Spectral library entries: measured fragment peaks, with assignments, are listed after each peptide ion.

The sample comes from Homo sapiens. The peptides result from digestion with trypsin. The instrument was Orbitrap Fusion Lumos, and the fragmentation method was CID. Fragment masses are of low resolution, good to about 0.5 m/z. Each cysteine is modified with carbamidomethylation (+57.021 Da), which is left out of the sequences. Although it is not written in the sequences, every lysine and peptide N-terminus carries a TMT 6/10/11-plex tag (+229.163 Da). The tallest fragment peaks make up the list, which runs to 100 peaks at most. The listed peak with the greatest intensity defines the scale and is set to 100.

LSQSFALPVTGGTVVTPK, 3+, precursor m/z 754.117
[
m/z 298.26, Int. 1
m/z 359.27, Int. 1
m/z 376.32, Int. 4 <y_1>
m/z 430.33, Int. 2
m/z 432.50, Int. 1
m/z 472.79, Int. 3
m/z 473.43, Int. 55 <y_2>
m/z 474.40, Int. 15 <y_2 13C>
m/z 485.55, Int. 1
m/z 489.13, Int. 2
m/z 495.31, Int. 4
m/z 496.29, Int. 1
m/z 513.33, Int. 1
m/z 515.40, Int. 1
m/z 536.16, Int. 2
m/z 537.59, Int. 2
m/z 543.41, Int. 2
m/z 544.48, Int. 1
m/z 574.45, Int. 23 <y_3>
m/z 575.47, Int. 8 <y_3 13C>
m/z 587.11, Int. 2 <b_9²⁺>
m/z 594.40, Int. 1
m/z 596.45, Int. 4
m/z 597.46, Int. 2
m/z 634.29, Int. 9 <y_11-H2O²⁺ or y_11-NH3²⁺>
m/z 637.72, Int. 5
m/z 642.89, Int. 1
m/z 643.51, Int. 2
m/z 655.52, Int. 1
m/z 656.67, Int. 4
m/z 657.51, Int. 4
m/z 672.77, Int. 2
m/z 673.56, Int. 40 <y_4>
m/z 674.53, Int. 18 <y_4 13C>
m/z 675.47, Int. 1
m/z 694.72, Int. 3
m/z 709.45, Int. 2
m/z 710.50, Int. 2
m/z 711.44, Int. 2
m/z 712.39, Int. 1
m/z 722.45, Int. 1
m/z 727.58, Int. 3
m/z 728.58, Int. 2
m/z 733.40, Int. 1
m/z 736.28, Int. 10 <b_13-H2O²⁺>
m/z 742.51, Int. 4
m/z 744.83, Int. 1
m/z 745.45, Int. 3
m/z 771.77, Int. 1
m/z 772.59, Int. 6 <y_5>
m/z 773.57, Int. 2 <y_5 13C>
m/z 780.61, Int. 2
m/z 781.61, Int. 2
m/z 785.94, Int. 100 <b_14-H2O²⁺>
m/z 792.46, Int. 1
m/z 794.94, Int. 14 <b_14²⁺>
m/z 798.52, Int. 2
m/z 799.57, Int. 2
m/z 812.58, Int. 4
m/z 813.56, Int. 3
m/z 834.90, Int. 2
m/z 835.61, Int. 9
m/z 843.98, Int. 7
m/z 844.60, Int. 33
m/z 851.51, Int. 2
m/z 852.55, Int. 3
m/z 863.53, Int. 3 <b_6>
m/z 864.54, Int. 3
m/z 873.21, Int. 3
m/z 885.95, Int. 7
m/z 886.65, Int. 1
m/z 895.05, Int. 93
m/z 912.63, Int. 3 <y_7-H2O>
m/z 913.66, Int. 1 <y_7-H2O 13C>
m/z 930.72, Int. 1
m/z 964.68, Int. 1
m/z 965.68, Int. 2
m/z 969.62, Int. 3 <y_8-H2O>
m/z 970.60, Int. 1 <y_8-H2O 13C>
m/z 976.60, Int. 22 <b_7>
m/z 977.58, Int. 17 <b_7 13C>
m/z 978.57, Int. 2
m/z 987.65, Int. 1
m/z 1149.81, Int. 2
m/z 1172.72, Int. 3 <b_9>
m/z 1173.72, Int. 4
m/z 1266.87, Int. 1
m/z 1267.80, Int. 1
m/z 1273.86, Int. 1
m/z 1274.78, Int. 2
m/z 1349.92, Int. 1
m/z 1352.88, Int. 1
]
Certainty: 0.99

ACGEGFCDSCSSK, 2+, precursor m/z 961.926
[
m/z 301.23, Int. 4 <b_1>
m/z 376.30, Int. 5 <y_1>
m/z 427.35, Int. 3
m/z 461.28, Int. 7 <b_2>
m/z 461.99, Int. 2
m/z 463.25, Int. 6 <y_2>
m/z 518.29, Int. 3 <b_3>
m/z 550.45, Int. 7 <y_3>
m/z 619.31, Int. 8 <a_4>
m/z 647.31, Int. 21 <b_4>
m/z 693.87, Int. 2
m/z 704.31, Int. 7 <b_5>
m/z 710.42, Int. 10 <y_4>
m/z 779.43, Int. 3 <y_5-H2O>
m/z 796.83, Int. 4
m/z 797.46, Int. 91 <y_5>
m/z 798.34, Int. 5 <y_5 13C>
m/z 812.00, Int. 2
m/z 823.42, Int. 6 <a_6>
m/z 826.32, Int. 2
m/z 847.36, Int. 3
m/z 851.48, Int. 14 <b_6>
m/z 852.47, Int. 2 <b_6 13C>
m/z 860.34, Int. 3
m/z 864.05, Int. 2
m/z 874.11, Int. 2
m/z 882.88, Int. 7
m/z 884.49, Int. 4
m/z 894.62, Int. 3
m/z 895.88, Int. 2
m/z 896.72, Int. 2
m/z 904.65, Int. 3
m/z 907.36, Int. 7
m/z 912.66, Int. 14 <y_6>
m/z 913.68, Int. 4 <y_6 13C>
m/z 914.34, Int. 2
m/z 916.49, Int. 18
m/z 919.07, Int. 1
m/z 921.54, Int. 2
m/z 930.00, Int. 4
m/z 932.73, Int. 1
m/z 937.98, Int. 2
m/z 939.02, Int. 4
m/z 940.58, Int. 2
m/z 942.15, Int. 2
m/z 944.08, Int. 9
m/z 945.38, Int. 2
m/z 946.79, Int. 3
m/z 953.11, Int. 12 <precursor-H2O²⁺>
m/z 983.55, Int. 2 <a_7>
m/z 1005.58, Int. 2
m/z 1011.31, Int. 10
m/z 1029.37, Int. 2
m/z 1035.53, Int. 1
m/z 1055.50, Int. 2
m/z 1072.57, Int. 15 <y_7>
m/z 1078.93, Int. 14
m/z 1079.58, Int. 2
m/z 1108.40, Int. 4 <b_8-H2O>
m/z 1109.47, Int. 2 <b_8-H2O 13C>
m/z 1125.47, Int. 3
m/z 1126.57, Int. 100 <b_8>
m/z 1132.86, Int. 1
m/z 1146.75, Int. 28
m/z 1147.93, Int. 2
m/z 1191.31, Int. 3
m/z 1195.48, Int. 2 <b_9-H2O>
m/z 1214.41, Int. 57
m/z 1219.62, Int. 7 <y_8>
m/z 1258.60, Int. 2 <y_9-H2O>
m/z 1276.61, Int. 39 <y_9>
m/z 1277.52, Int. 4 <y_9 13C>
m/z 1282.44, Int. 2
m/z 1373.64, Int. 3 <b_10>
m/z 1405.57, Int. 3 <y_10>
m/z 1432.86, Int. 2
m/z 1442.70, Int. 2
m/z 1460.54, Int. 6 <b_11>
m/z 1462.64, Int. 12 <y_11>
m/z 1463.58, Int. 1 <y_11 13C>
m/z 1526.79, Int. 3
m/z 1529.69, Int. 3 <b_12-H2O>
m/z 1547.65, Int. 5 <b_12>
m/z 1564.60, Int. 2
m/z 1565.68, Int. 9
m/z 1605.58, Int. 2 <y_12-NH3>
m/z 1618.69, Int. 2
m/z 1622.70, Int. 17 <y_12>
m/z 1676.70, Int. 2
m/z 1693.75, Int. 17
m/z 1719.88, Int. 5
m/z 1747.67, Int. 3
m/z 1748.68, Int. 2
m/z 1749.69, Int. 3
m/z 1750.66, Int. 2
m/z 1764.72, Int. 27
m/z 1765.73, Int. 25
m/z 1766.68, Int. 11
m/z 1767.78, Int. 25
m/z 1768.78, Int. 13
]
Certainty: 0.99

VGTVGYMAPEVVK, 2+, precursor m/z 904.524
[
m/z 301.35, Int. 5 <a_1>
m/z 329.17, Int. 11 <b_1>
m/z 376.32, Int. 34 <y_1>
m/z 377.28, Int. 6 <y_1 13C>
m/z 386.32, Int. 5 <b_2>
m/z 443.28, Int. 5
m/z 459.37, Int. 6 <a_3>
m/z 469.25, Int. 4 <b_3-H2O>
m/z 475.39, Int. 17 <y_2>
m/z 487.31, Int. 21 <b_3>
m/z 558.40, Int. 15 <a_4>
m/z 562.44, Int. 10
m/z 563.43, Int. 14
m/z 574.46, Int. 19 <y_3>
m/z 586.45, Int. 21 <b_4>
m/z 607.45, Int. 16
m/z 614.32, Int. 11
m/z 615.37, Int. 10
m/z 619.36, Int. 6
m/z 643.51, Int. 16 <b_5>
m/z 676.43, Int. 9
m/z 678.48, Int. 12
m/z 679.32, Int. 5
m/z 712.14, Int. 8 <y_11²⁺>
m/z 720.48, Int. 6
m/z 744.44, Int. 10
m/z 745.42, Int. 6
m/z 746.58, Int. 7
m/z 761.74, Int. 8
m/z 773.52, Int. 5
m/z 774.65, Int. 5
m/z 778.45, Int. 10
m/z 790.32, Int. 8
m/z 791.54, Int. 100
m/z 793.51, Int. 4
m/z 794.52, Int. 10
m/z 800.64, Int. 74 <y_5>
m/z 803.03, Int. 15
m/z 804.64, Int. 7
m/z 806.52, Int. 36 <b_6>
m/z 815.60, Int. 5
m/z 816.66, Int. 10
m/z 818.69, Int. 5
m/z 819.43, Int. 5
m/z 825.82, Int. 8
m/z 826.79, Int. 5
m/z 828.64, Int. 5
m/z 840.56, Int. 6
m/z 844.51, Int. 10
m/z 854.59, Int. 10 <y_6-NH3>
m/z 860.43, Int. 11
m/z 861.55, Int. 7
m/z 865.02, Int. 5
m/z 869.56, Int. 6
m/z 870.69, Int. 5
m/z 871.58, Int. 38 <y_6>
m/z 872.62, Int. 10 <y_6 13C>
m/z 873.94, Int. 59
m/z 876.77, Int. 17
m/z 880.53, Int. 5
m/z 881.79, Int. 5
m/z 882.56, Int. 21
m/z 886.59, Int. 20
m/z 887.34, Int. 6
m/z 888.06, Int. 22
m/z 893.32, Int. 8
m/z 895.62, Int. 31 <precursor-H2O²⁺>
m/z 916.62, Int. 7
m/z 937.56, Int. 41 <b_7>
m/z 974.55, Int. 5
m/z 1002.67, Int. 28 <y_7>
m/z 1008.67, Int. 69 <b_8>
m/z 1037.63, Int. 6
m/z 1063.61, Int. 9
m/z 1064.63, Int. 7
m/z 1133.60, Int. 7
m/z 1165.72, Int. 12 <y_8>
m/z 1168.73, Int. 7
m/z 1193.62, Int. 11
m/z 1194.71, Int. 11
m/z 1222.76, Int. 55 <y_9>
m/z 1223.71, Int. 4 <y_9 13C>
m/z 1234.67, Int. 17 <b_10>
m/z 1321.77, Int. 18 <y_10>
m/z 1333.69, Int. 22 <b_11>
m/z 1376.95, Int. 6
m/z 1383.77, Int. 6
m/z 1384.88, Int. 7
m/z 1422.79, Int. 8 <y_11>
m/z 1432.79, Int. 34 <b_12>
m/z 1433.68, Int. 6 <b_12 13C>
m/z 1477.82, Int. 15
m/z 1479.88, Int. 33 <y_12>
m/z 1578.97, Int. 14
m/z 1635.95, Int. 7
m/z 1649.96, Int. 25
m/z 1650.92, Int. 22
m/z 1651.98, Int. 10
m/z 1652.98, Int. 15
m/z 1653.96, Int. 16
]
Certainty: 0.99

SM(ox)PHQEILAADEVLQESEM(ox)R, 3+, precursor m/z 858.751
[
m/z 322.21, Int. 5 <y_2>
m/z 357.64, Int. 7
m/z 376.29, Int. 23
m/z 414.01, Int. 10 <b_5²⁺>
m/z 451.21, Int. 11 <y_3>
m/z 474.33, Int. 8
m/z 478.46, Int. 27 <b_6²⁺>
m/z 503.32, Int. 5
m/z 520.69, Int. 6
m/z 521.33, Int. 8 <y_4-NH3>
m/z 535.06, Int. 45 <b_7²⁺>
m/z 538.28, Int. 21 <y_4>
m/z 539.24, Int. 7 <y_4 13C>
m/z 559.50, Int. 7
m/z 577.55, Int. 5
m/z 591.61, Int. 43 <b_8²⁺>
m/z 603.19, Int. 5
m/z 604.37, Int. 5
m/z 627.17, Int. 56 <b_9²⁺>
m/z 630.58, Int. 5
m/z 649.24, Int. 5 <y_5-H2O>
m/z 662.67, Int. 22 <b_10²⁺>
m/z 667.27, Int. 27 <y_5>
m/z 668.23, Int. 9 <y_5 13C>
m/z 688.46, Int. 5 <y_12-H2O²⁺>
m/z 698.35, Int. 6 <b_4>
m/z 713.48, Int. 7
m/z 714.57, Int. 33
m/z 719.72, Int. 25
m/z 720.47, Int. 29
m/z 721.59, Int. 5
m/z 733.48, Int. 7
m/z 734.62, Int. 10
m/z 736.75, Int. 11
m/z 744.15, Int. 30
m/z 745.74, Int. 15
m/z 752.63, Int. 9
m/z 774.34, Int. 8
m/z 777.35, Int. 8 <y_6-H2O>
m/z 778.41, Int. 6
m/z 784.76, Int. 88 <b_12²⁺>
m/z 789.14, Int. 14
m/z 795.40, Int. 41 <y_6>
m/z 796.34, Int. 19 <y_6 13C>
m/z 801.65, Int. 20
m/z 802.47, Int. 6
m/z 819.78, Int. 5
m/z 820.52, Int. 7
m/z 821.65, Int. 7
m/z 822.66, Int. 6
m/z 825.18, Int. 11 <b_13-H2O²⁺>
m/z 826.12, Int. 7
m/z 827.01, Int. 24
m/z 829.13, Int. 12
m/z 831.70, Int. 20
m/z 834.32, Int. 100 <b_13²⁺>
m/z 837.81, Int. 34
m/z 841.37, Int. 13
m/z 847.39, Int. 25
m/z 850.20, Int. 7
m/z 888.43, Int. 6
m/z 890.83, Int. 67 <b_14²⁺>
m/z 891.60, Int. 5
m/z 908.47, Int. 33 <y_7>
m/z 909.45, Int. 15 <y_7 13C>
m/z 922.91, Int. 13
m/z 931.85, Int. 18
m/z 954.97, Int. 68 <b_15²⁺>
m/z 985.59, Int. 5
m/z 997.54, Int. 10
m/z 998.54, Int. 18 <y_17-H2O²⁺>
m/z 999.46, Int. 9
m/z 1007.45, Int. 10 <y_8 or y_17²⁺>
m/z 1008.61, Int. 10
m/z 1018.92, Int. 14 <b_16²⁺>
m/z 1019.58, Int. 69
m/z 1054.07, Int. 9
m/z 1063.01, Int. 31 <b_17²⁺>
m/z 1068.65, Int. 5 <b_7>
m/z 1085.55, Int. 9
m/z 1086.60, Int. 8
m/z 1091.51, Int. 5
m/z 1092.43, Int. 5
m/z 1100.66, Int. 28
m/z 1101.51, Int. 5
m/z 1118.48, Int. 6
m/z 1119.46, Int. 5
m/z 1127.65, Int. 19
m/z 1136.54, Int. 6 <y_9>
m/z 1137.52, Int. 7
m/z 1201.00, Int. 19 <b_19²⁺>
m/z 1204.53, Int. 14
m/z 1251.56, Int. 16 <y_10>
m/z 1252.62, Int. 13
m/z 1322.55, Int. 12 <y_11>
m/z 1323.69, Int. 9
m/z 1341.69, Int. 11
m/z 1393.62, Int. 7 <y_12>
m/z 1394.68, Int. 10
m/z 1507.82, Int. 7
]
Certainty: 0.99